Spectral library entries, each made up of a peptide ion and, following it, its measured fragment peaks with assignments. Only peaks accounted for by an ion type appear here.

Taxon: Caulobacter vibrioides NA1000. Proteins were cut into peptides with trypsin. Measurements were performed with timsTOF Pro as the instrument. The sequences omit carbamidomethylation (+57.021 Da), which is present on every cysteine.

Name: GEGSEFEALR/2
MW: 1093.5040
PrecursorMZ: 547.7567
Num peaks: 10
288.202 139 y2
359.239 242 y3
442.163 142 b5-H2O
445.725 277 y8-H2O^2+
488.285 619 y4
538.751 169 precursor-H2O^2+
539.257 279 precursor-NH3^2+
635.349 923 y5
764.397 409 y6
908.455 999 y8
Probability correct: 0.99

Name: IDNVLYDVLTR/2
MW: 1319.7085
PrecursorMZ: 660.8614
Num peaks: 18
230.078 40 DN internal
315.168 46 a3
329.144 117 DNV internal
343.164 366 b3
389.255 92 y3
424.223 40 b4-H2O
442.231 452 b4
488.325 77 y4
491.252 82 VLYD internal
538.284 85 b5-NH3
555.313 129 b5
603.347 347 y5
766.408 999 y6
815.396 37 b7-H2O
879.493 882 y7
978.571 48 y8
1092.594 73 y9
1207.630 105 y10
Probability correct: 0.99

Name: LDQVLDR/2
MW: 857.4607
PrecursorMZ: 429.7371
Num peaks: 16
201.123 15 a2
273.118 104 y2-NH3
290.145 97 y2
343.158 29 DQV internal
357.173 48 b3
386.204 65 y3-NH3
403.229 439 y3
456.252 26 b4
485.270 34 y4-NH3
502.297 647 y4
612.345 221 y5-H2O
613.331 428 y5-NH3
630.356 889 y5
666.351 26 b6-H2O
727.361 204 y6-H2O
745.384 999 y6
Probability correct: 0.99